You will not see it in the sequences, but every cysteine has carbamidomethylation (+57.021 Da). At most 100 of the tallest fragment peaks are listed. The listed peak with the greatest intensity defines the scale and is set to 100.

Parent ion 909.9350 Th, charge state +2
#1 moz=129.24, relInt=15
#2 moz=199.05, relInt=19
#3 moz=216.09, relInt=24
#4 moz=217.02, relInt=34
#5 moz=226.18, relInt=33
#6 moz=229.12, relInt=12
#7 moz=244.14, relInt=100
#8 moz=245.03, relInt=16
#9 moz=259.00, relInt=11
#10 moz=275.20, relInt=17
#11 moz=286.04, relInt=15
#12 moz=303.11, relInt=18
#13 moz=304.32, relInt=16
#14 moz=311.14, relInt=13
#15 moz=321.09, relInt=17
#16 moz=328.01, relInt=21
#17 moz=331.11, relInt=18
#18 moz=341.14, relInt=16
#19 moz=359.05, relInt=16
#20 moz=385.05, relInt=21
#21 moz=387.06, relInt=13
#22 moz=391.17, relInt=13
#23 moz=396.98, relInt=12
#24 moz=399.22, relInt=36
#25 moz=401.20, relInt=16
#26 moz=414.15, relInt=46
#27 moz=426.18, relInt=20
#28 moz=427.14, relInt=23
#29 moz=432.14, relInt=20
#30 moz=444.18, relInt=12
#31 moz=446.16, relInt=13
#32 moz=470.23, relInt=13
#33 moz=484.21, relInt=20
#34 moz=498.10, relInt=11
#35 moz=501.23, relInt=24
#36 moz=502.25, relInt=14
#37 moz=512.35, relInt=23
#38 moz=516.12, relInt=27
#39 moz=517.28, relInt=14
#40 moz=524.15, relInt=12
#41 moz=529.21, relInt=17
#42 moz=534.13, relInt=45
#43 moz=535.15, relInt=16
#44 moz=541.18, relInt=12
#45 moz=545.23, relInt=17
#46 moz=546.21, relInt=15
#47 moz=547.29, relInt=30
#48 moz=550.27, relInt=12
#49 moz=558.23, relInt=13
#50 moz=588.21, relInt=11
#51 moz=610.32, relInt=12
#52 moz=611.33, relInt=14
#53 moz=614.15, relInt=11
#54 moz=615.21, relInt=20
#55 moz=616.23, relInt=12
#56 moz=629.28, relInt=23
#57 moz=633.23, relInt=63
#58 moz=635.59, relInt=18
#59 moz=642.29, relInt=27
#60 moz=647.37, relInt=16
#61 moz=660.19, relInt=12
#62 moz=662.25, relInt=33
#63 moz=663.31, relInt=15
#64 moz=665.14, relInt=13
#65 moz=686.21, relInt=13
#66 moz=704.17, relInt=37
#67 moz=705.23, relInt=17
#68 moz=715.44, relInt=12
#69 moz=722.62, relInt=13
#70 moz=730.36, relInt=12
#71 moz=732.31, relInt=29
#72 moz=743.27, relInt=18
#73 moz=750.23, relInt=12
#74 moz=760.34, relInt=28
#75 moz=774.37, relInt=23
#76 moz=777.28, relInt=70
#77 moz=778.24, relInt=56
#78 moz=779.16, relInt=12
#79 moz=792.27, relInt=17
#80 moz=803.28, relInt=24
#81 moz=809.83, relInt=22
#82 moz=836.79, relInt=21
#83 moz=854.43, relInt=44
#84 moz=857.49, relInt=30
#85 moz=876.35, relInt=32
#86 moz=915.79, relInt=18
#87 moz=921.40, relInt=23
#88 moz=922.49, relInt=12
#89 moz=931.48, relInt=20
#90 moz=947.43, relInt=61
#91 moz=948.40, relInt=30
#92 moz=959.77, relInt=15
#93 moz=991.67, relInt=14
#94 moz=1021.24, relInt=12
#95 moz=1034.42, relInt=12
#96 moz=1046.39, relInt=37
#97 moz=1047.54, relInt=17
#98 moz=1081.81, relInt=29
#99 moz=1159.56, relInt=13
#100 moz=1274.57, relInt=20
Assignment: TDSQLDLVAVN[Deamidated]DTSDPK (95%)
Theoretical neutral mass: 1817.8531 Da
Error: +1.3 ppm
Share of listed intensity explained: 36%
Protein: Glyceraldehyde-3-phosphate dehydrogenase (Tery_4030, Q10XH6)
Protein positions: 24-40
Protein's organism: Trichodesmium erythraeum
Measured neutral mass: 1817.855 Da
Residues the ladder does not order: T1-D2, S3-Q4, P16-K17
Labelled peaks:
199.05 b2-H2O
217.02 b2
226.18 y2-H2O
244.14 y2
286.04 b3-H2O
341.14 y3-H2O
359.05 y3
414.15 b4-H2O
432.14 b4
446.16 y4
529.21 y5-H2O
545.23 b5
547.29 y5
642.29 b6-H2O
660.19 b6
662.25 y6
663.31 y6 M+1
777.28 y7
854.43 b8-H2O
876.35 y8
947.43 y9
948.40 y9 M+1
1046.39 y10
1047.54 y10 M+1
1159.56 y11
1274.57 y12

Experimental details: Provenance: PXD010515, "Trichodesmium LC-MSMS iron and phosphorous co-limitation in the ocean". In terms of species, the sample is from Trichodesmium erythraeum IMS101. Recorded for this sample: strain: IMS101. Digestion: trypsin. MS/MS acquired on Orbitrap Fusion. Fragment masses are of low resolution, good to about 0.5 m/z.